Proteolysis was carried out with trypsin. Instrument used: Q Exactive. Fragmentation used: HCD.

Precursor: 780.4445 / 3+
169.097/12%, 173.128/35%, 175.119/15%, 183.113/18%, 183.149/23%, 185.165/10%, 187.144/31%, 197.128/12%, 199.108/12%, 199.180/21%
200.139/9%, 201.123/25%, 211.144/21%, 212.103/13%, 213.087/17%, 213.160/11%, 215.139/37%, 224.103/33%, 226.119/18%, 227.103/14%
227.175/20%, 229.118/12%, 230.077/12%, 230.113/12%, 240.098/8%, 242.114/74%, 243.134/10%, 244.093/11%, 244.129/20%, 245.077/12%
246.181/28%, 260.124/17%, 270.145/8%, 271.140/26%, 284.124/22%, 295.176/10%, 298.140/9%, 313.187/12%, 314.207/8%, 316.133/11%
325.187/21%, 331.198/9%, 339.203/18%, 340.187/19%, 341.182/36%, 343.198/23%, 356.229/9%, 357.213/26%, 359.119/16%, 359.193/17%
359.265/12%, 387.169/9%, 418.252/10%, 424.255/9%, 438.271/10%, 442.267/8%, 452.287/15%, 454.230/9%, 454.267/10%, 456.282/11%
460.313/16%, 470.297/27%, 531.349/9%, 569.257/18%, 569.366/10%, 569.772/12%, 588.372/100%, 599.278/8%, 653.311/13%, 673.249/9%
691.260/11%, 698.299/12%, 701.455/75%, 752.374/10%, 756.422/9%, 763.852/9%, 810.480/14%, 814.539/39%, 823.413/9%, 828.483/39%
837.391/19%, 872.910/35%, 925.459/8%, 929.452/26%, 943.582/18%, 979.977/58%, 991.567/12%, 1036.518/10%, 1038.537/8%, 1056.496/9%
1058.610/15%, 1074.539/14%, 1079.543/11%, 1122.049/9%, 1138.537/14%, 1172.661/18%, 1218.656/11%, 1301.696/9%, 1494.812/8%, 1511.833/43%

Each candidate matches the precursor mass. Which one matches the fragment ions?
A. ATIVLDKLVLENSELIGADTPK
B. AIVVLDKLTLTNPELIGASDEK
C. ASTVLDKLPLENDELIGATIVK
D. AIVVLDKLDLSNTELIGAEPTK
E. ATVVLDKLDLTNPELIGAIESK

ASTVLDKLPLENDELIGATIVK, choice C.

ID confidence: 0.99
Marked peaks:
int(GAT-H2O) 212.103
int(GAT) 230.113
b3-H2O+ 242.114
y2+ 246.181
b3+ 260.124
int(TVL) 314.207
a4+ 331.198
int(PLE) 340.187
b4-H2O+ 341.182
int(IGAT) 343.198
int(LDK) 357.213
int(END) 359.119
b4+ 359.193
y3+ 359.265
int(PLEN) 454.230
b5-H2O+ 454.267
int(VLDK) 456.282
y4+ 460.313
int(LDKL) 470.297
y5+ 531.349
int(PLEND) 569.257
y6+ 588.372
int(PLENDE) 698.299
y7+ 701.455
y14++ 756.422
b8-H2O+ 810.480
y8+ 814.539
b8+ 828.483
y9+ 943.582
y10+ 1058.610
y11+ 1172.661
y12+ 1301.696
y14-NH3+ 1494.812
y14+ 1511.833